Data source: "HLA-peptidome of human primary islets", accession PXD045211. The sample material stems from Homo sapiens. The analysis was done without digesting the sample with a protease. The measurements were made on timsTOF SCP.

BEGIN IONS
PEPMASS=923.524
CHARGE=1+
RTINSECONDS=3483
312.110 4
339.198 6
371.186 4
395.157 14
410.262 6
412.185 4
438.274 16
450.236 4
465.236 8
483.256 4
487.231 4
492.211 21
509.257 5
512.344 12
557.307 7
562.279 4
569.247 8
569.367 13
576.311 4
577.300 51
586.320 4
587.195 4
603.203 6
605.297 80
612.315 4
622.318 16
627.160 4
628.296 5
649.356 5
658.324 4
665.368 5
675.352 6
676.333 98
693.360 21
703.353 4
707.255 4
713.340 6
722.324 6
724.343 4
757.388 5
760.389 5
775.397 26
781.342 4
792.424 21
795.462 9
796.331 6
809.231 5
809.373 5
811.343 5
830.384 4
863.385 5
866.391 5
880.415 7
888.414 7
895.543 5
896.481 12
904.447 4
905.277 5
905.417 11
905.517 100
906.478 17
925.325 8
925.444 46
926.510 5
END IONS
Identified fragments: 339.20 [internal GPLA] | 395.16 [b4-NH3+] | 412.19 [b4+] | 492.21 [b5-NH3+] | 512.34 [y5+] | 569.37 [y6+] | 605.30 [b6-NH3+] | 622.32 [b6+] | 665.37 [a7+] | 675.35 [b7-H2O+] | 676.33 [b7-NH3+] | 693.36 [b7+] | 775.40 [b8-NH3+] | 792.42 [b8+] | 795.46 [y8+] | 905.52 [prec-H2O+]
Best candidate: QPEGPLAVL [99%]
Modified residues: none; Calculated mass: 922.5124 Da; Backbone bonds with an ion: 6 of 8; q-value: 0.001; Protein match: Folylpolyglutamate synthase, mitochondrial (FPGS, Q05932); Location: 258-266; Organism: Homo sapiens; Measured neutral mass: 922.517 Da; Residues whose order the peaks leave open: P2-E3, P5-L6